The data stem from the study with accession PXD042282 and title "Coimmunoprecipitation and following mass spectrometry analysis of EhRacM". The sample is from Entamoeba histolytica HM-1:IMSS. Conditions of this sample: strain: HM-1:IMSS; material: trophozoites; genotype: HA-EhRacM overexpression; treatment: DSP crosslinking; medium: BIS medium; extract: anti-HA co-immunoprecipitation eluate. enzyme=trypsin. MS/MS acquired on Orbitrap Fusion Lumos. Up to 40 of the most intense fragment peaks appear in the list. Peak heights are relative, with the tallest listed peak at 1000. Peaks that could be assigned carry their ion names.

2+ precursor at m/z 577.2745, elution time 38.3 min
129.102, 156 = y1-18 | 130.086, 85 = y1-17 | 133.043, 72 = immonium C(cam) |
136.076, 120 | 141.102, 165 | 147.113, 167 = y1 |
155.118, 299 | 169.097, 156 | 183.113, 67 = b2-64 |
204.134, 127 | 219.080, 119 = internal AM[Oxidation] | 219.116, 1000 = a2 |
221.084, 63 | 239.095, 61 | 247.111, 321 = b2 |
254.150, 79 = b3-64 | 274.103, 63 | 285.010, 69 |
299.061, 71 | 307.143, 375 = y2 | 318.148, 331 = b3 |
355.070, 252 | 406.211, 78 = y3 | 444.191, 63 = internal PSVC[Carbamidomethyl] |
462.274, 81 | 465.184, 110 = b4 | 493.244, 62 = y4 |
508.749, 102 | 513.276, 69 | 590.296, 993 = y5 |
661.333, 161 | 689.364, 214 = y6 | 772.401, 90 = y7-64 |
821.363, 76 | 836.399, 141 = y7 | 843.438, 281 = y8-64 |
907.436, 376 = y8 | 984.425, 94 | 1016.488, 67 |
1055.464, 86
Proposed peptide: M[Oxidation]VAM[Oxidation]VPSVC[Carbamidomethyl]K
Posterior probability: 0.99
Chemical formula: C47H84N12O15S3; Precursor mass error: +0.3 ppm; Cleavages seen: 8 of 9; Observed mass: 1152.534 Da